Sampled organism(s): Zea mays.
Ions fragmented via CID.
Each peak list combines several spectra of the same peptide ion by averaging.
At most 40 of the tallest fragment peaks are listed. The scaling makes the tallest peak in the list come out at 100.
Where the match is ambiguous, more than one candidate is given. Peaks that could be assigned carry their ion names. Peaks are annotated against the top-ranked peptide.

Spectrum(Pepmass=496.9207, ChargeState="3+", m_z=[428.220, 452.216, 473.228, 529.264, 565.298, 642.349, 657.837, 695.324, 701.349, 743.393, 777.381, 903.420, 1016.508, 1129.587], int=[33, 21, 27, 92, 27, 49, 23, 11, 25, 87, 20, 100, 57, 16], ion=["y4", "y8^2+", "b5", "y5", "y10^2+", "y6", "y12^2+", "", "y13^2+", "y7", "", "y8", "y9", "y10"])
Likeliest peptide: SSGQILC(cam)TLTGHSK
Confidence: almost certain, 99%
Chemical formula: C61H105N19O22S
Monoisotopic mass: 1487.7402 Da
Intensity explained: 95%